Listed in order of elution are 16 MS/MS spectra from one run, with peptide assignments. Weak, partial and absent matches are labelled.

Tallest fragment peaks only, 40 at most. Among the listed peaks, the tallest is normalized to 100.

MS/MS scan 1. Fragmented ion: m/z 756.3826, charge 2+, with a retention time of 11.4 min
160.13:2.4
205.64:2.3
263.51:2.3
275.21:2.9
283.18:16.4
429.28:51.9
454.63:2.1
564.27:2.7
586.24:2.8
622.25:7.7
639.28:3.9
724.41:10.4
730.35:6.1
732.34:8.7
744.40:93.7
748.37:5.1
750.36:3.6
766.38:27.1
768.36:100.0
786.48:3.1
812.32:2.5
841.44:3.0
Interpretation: none found

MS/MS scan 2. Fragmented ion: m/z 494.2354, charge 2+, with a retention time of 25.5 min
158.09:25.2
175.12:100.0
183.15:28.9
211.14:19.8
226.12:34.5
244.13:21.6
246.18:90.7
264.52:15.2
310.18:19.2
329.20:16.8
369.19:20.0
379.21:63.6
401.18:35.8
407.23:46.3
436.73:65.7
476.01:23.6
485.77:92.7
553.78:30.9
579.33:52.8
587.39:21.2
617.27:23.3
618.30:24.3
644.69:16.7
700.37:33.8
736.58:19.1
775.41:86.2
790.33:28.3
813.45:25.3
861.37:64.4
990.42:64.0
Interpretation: none found

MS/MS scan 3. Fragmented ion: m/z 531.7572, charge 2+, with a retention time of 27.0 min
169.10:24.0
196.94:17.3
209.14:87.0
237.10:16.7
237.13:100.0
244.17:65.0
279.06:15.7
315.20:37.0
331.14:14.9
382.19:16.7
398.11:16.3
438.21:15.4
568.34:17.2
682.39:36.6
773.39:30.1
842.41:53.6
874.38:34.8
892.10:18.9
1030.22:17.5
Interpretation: no reliable match

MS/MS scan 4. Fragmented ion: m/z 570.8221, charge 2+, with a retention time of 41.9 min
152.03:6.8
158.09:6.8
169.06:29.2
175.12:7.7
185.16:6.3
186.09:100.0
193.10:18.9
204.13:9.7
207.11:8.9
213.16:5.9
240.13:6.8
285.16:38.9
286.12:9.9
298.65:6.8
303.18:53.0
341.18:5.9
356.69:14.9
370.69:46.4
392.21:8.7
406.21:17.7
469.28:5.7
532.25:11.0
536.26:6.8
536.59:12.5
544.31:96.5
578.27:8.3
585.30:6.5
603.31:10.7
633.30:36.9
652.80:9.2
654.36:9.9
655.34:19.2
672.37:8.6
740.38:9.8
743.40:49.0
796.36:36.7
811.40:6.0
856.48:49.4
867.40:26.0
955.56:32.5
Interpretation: unassigned

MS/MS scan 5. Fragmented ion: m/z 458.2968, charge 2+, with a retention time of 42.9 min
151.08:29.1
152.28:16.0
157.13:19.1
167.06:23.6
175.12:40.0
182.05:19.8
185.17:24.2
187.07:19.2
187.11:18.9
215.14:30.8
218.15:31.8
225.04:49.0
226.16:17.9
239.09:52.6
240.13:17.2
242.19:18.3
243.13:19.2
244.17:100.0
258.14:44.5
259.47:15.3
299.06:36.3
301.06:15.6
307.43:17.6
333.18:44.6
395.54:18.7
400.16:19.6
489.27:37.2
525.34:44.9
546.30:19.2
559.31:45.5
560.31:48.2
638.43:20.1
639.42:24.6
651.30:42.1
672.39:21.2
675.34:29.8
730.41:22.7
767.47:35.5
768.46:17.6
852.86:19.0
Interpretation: no reliable match

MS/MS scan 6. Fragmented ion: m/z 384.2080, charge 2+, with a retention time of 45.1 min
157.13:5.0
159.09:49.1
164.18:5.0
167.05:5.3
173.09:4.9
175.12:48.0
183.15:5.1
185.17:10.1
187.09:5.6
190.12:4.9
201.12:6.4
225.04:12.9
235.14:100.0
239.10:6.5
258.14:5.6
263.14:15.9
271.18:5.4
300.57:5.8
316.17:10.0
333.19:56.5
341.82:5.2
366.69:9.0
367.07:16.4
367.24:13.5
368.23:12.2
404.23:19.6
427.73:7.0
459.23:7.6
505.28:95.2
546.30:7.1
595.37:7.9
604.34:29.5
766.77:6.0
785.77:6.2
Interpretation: none found

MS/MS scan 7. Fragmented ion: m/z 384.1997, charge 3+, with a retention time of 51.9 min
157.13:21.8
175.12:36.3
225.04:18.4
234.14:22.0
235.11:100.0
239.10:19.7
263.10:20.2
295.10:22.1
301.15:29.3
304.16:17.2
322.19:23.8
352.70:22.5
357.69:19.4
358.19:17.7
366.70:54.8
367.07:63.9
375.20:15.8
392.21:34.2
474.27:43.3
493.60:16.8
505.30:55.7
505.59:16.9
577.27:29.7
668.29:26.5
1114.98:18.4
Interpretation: no confident match

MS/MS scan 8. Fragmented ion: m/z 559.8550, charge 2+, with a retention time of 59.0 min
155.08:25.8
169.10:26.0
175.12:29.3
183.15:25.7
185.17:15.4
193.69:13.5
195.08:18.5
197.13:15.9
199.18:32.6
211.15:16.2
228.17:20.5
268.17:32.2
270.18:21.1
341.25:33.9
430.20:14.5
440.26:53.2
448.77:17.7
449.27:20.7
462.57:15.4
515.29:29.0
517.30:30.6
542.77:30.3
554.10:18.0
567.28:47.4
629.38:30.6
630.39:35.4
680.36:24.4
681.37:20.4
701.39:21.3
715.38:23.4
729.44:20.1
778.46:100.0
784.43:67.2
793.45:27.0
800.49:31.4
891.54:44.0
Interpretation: VKLPAQPPIR, uncertain
Peak assignments:
778.46	y7+
891.54	y8+
341.25	b3+
175.12	y1+
228.17	b2+
211.15	b2-NH3+
Probably co-isolated: NPNLIYEGAK, 2+, precursor 559.80. Ions: y5+ 567.28, y6+ 680.36, b6+ 715.38, y7+ 793.45

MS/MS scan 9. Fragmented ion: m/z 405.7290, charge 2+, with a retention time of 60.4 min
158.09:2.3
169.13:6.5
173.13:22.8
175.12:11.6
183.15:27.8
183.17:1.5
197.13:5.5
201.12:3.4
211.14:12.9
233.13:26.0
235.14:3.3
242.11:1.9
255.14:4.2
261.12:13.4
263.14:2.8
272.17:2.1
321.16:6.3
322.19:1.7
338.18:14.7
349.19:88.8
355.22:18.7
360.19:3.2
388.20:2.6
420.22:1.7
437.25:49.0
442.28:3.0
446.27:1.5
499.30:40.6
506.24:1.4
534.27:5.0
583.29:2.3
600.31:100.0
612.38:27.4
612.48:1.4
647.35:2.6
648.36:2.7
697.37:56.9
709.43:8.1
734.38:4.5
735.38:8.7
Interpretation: ISGKSYR, outside chance
Peak assignments:
349.19	y6++
697.37	y6+
173.13	a2+
338.18	y2+
175.12	y1+
321.16	y2-NH3+
201.12	b2+
158.09	y1-NH3+
Probably co-isolated: VPLGGIPR, 2+, precursor 404.76. Ions: b2+ 197.13, y2+ 272.17, y4+ 442.28, y5+ 499.30, y6+ 612.38, y7+ 709.43

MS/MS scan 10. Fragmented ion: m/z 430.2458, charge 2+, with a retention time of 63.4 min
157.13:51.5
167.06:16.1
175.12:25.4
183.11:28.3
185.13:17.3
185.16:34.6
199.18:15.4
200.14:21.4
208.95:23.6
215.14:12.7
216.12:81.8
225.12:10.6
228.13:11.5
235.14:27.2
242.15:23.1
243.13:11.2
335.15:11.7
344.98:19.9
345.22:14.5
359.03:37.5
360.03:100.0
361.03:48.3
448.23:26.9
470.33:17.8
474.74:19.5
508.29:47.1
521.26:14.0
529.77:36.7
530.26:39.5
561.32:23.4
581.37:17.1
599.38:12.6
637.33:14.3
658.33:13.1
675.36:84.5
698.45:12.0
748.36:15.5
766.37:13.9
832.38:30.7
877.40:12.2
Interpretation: ALNLIC(cam)R, probable
Elemental formula: C36H66N12O10S | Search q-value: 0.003 | Taxon: Aquifex aeolicus | Stretches of unproven order: A1-L2
Peak assignments:
675.36	y5+
157.13	a2+
448.23	y3+
175.12	y1+
561.32	y4+
185.13	b2+
658.33	y5-NH3+
335.15	y2+

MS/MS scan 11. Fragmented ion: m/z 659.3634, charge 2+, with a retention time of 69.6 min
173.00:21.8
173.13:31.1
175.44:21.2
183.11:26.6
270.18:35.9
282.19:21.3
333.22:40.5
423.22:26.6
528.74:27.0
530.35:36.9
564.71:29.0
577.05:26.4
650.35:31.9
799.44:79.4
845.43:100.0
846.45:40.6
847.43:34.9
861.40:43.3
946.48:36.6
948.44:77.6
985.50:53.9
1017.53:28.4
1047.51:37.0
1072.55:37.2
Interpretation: no confident match

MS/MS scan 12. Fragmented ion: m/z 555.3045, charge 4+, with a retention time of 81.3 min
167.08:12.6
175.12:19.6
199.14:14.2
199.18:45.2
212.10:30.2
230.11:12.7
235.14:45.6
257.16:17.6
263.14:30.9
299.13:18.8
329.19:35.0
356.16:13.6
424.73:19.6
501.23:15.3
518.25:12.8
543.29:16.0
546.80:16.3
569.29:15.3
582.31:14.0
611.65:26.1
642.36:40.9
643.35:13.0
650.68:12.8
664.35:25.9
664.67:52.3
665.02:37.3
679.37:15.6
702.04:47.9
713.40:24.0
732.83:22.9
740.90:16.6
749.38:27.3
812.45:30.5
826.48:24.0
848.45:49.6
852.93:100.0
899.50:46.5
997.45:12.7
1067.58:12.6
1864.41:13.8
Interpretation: unknown

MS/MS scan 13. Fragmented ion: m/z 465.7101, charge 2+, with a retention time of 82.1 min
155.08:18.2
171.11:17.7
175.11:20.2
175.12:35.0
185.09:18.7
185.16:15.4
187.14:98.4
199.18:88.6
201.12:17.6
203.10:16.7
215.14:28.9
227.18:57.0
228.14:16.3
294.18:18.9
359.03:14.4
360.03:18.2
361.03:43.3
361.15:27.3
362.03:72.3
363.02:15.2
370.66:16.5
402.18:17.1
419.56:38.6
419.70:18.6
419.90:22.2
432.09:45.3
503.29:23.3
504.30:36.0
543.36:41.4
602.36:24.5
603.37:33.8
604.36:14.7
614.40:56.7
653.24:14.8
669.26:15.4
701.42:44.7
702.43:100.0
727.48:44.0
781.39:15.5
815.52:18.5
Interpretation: unknown

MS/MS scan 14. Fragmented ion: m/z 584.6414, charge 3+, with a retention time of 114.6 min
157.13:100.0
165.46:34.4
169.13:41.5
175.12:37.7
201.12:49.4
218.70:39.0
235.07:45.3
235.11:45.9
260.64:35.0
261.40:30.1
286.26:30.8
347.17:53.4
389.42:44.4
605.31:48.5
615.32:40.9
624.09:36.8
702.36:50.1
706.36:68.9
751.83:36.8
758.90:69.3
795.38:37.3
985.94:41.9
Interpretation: none found

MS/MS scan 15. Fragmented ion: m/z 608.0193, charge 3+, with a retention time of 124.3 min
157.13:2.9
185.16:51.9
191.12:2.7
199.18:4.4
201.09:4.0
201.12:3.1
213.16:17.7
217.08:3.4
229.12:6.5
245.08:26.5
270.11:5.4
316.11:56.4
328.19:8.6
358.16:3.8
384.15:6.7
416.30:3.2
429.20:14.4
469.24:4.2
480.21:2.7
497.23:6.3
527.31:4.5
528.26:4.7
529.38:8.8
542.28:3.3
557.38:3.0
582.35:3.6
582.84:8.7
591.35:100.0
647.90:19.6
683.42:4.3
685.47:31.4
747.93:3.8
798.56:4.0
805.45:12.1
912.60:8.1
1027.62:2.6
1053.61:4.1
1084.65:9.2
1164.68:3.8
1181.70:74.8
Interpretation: IVEEVQPIAEANIKLR, uncertain
Peak assignments:
185.16	a2+
213.16	b2+
805.45	y14++
529.38	y4+
416.30	y3+
1027.62	y9+

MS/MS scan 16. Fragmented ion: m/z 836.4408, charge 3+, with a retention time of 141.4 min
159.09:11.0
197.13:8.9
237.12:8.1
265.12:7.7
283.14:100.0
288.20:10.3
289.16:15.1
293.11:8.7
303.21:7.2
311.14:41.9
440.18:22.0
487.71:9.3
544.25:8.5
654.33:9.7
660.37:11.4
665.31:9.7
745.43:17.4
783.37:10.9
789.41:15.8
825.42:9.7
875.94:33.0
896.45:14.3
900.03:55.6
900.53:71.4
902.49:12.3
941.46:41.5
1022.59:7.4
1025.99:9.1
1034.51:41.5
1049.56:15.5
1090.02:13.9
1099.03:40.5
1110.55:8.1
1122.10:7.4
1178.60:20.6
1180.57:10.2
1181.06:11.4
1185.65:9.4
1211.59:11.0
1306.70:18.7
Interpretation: no reliable match

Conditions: The sample was sourced from Aquifex aeolicus. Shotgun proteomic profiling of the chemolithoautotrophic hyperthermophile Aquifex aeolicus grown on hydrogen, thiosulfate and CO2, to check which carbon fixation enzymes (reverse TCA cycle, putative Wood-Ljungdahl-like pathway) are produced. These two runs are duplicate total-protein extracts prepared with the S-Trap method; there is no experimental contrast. Conditions of this sample: strain: VF5; material: cells; medium: SME mineral medium with H2/CO2 and thiosulfate; time: late exponential phase; extract: soluble fraction. Proteolysis was carried out with trypsin. Spectra were recorded on Q Exactive using HCD fragmentation.